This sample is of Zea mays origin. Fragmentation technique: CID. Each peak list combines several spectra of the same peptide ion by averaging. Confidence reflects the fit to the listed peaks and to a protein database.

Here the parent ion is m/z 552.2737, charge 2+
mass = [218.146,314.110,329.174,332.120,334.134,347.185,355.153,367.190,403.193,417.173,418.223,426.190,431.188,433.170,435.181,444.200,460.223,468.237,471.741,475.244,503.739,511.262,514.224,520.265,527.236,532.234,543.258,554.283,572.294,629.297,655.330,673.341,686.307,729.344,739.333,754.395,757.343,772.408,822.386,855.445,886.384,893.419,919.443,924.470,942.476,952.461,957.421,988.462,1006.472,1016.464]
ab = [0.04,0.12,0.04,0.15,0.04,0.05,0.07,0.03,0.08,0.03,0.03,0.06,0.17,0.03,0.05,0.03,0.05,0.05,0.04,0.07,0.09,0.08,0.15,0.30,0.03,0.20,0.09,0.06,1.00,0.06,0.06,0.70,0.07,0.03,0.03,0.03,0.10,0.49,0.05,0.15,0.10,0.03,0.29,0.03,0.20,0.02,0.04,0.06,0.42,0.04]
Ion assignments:
- 218.146: y2 +AK
- 347.185: y3 +E
- 418.223: y4 +A
- 475.244: y5 +G
- 572.294: y6 +P
- 673.341: y7 +T
- 772.408: y8 +V
- 919.443: y9 +M(+15.99)
- 460.223: y9(2+)
- 1006.472: y10 +S
- 503.739: y10(2+)
- 332.120: b3 +PSM(+15.99)
- 431.188: b4 +V
- 532.234: b5 +T
- 686.307: b7 +PG
- 757.343: b8 +A
- 886.384: b9 +E
- 957.421: b10 +A
- 329.174: y3-H2O
- 554.283: y6-H2O
- 655.330: y7-H2O
- 754.395: y8-H2O
- 855.445: y9-CH4SO
- 942.476: y10-CH4SO
- 988.462: y10-H2O
- 471.741: y10-CH4SO(2+)
- 314.110: b3-H2O
- 367.190: b4-CH4SO
- 468.237: b5-CH4SO
- 514.224: b5-H2O
- 739.333: b8-H2O
- 822.386: b9-CH4SO
- 893.419: b10-CH4SO
- 403.193: a4
- 729.344: a8
- 520.265: parent-CH4SO(2+)
- 543.258: parent-H2O(2+)
- 334.134: internal SM(+15.99)V
- 355.153: internal PGAE
- 426.190: internal PGAEA
- 435.181: internal SM(+15.99)VT
Peptide call: PSM(+15.99)VTPGAEAK, probability 99%
Formula: C46H78N12O17S
Monoisotopic mass: 1102.5329 Da
Residues the ladder does not order: none